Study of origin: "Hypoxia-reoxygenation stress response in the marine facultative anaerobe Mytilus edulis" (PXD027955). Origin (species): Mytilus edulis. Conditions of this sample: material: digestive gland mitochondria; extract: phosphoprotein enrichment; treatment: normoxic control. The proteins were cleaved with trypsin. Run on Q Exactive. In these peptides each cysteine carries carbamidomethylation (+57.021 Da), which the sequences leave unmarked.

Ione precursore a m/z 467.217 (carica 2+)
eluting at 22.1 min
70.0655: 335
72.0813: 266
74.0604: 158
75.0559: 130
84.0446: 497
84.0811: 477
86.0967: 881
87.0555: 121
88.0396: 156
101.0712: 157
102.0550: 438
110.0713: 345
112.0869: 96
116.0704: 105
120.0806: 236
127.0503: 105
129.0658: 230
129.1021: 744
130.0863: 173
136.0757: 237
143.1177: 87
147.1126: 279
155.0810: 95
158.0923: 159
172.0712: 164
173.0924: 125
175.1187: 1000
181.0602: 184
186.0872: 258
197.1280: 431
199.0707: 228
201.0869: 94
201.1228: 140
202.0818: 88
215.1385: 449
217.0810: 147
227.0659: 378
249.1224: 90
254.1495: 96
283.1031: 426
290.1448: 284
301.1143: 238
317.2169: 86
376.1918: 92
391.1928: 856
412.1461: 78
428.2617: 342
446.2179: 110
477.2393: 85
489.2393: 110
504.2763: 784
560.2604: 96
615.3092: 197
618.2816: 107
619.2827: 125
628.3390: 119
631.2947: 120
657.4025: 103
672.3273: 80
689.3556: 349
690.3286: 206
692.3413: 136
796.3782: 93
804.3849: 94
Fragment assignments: y1 +R at 175.1187 | y2 +D at 290.1448 | y3 +T at 391.1928 | y4 +L at 504.2763 | y6 +GQ at 689.3556 | y7 +D at 804.3849 | y1-NH3 at 158.0923 | y5-NH3 at 615.3092 | y6-NH3 at 672.3273 | b2-H2O at 227.0659 | b4-H2O at 412.1461 | a1 at 102.0550 | a2 at 217.0810 | int DGQ at 301.1143 | imm(T) at 74.0604 | imm(E-H2O) at 84.0446 | imm(L/I) at 86.0967 | imm(D) at 88.0396 | imm(Q) at 101.0712 | imm(R-NH3) at 112.0869
Proposed sequence: EDGQLTDR
Match confidence: 99%
Lower-ranked matches: none in contention
Calculated mass: 932.4199 Da
Matched intensity: 45%
Observed mass: 932.419 Da
Order not shown by the fragments: G3-Q4